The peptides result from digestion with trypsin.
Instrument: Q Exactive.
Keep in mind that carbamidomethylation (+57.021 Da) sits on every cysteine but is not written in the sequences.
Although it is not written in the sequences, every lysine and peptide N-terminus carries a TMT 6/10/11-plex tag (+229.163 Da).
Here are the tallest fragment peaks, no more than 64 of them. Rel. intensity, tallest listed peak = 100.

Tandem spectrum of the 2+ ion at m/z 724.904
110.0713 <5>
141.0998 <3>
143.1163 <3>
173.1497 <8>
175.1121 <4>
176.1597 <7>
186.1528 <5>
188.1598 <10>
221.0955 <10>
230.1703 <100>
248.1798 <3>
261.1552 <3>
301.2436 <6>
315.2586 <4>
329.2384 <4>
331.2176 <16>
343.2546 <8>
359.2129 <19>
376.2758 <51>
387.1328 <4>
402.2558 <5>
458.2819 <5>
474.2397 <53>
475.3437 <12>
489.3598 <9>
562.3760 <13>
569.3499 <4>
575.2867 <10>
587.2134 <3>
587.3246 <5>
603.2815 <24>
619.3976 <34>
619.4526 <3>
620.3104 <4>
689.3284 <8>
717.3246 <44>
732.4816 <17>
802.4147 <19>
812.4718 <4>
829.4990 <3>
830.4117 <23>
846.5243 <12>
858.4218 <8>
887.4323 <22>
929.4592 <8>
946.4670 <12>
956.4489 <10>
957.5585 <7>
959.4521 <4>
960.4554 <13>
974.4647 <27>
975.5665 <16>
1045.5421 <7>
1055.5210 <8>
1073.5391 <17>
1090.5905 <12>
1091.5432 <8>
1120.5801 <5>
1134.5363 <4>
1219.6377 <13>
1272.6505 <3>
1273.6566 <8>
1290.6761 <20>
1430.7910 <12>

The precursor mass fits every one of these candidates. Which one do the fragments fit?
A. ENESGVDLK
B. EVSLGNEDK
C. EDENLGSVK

C = EDENLGSVK. Matched b and y ions: 7 for A, 5 for B and 16 for C.

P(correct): 0.99
Fragment ions: whole tag 230.1703 | a(1) 331.2176 | b(1) 359.2129 | y(1) 376.2758 | b(2) 474.2397 | y(2) 475.3437 | y(3) 562.3760 | a(3) 575.2867 | b(3) 603.2815 | y(4) 619.3976 | a(4) 689.3284 | b(4) 717.3246 | y(5) 732.4816 | a(5) 802.4147 | y(6)-NH3 829.4990 | b(5) 830.4117 | y(6) 846.5243 | b(6) 887.4323 | a(7) 946.4670 | b(7)-H2O 956.4489 | y(7)-H2O 957.5585 | b(7) 974.4647 | y(7) 975.5665 | a(8) 1045.5421 | b(8)-H2O 1055.5210 | b(8) 1073.5391 | y(8) 1090.5905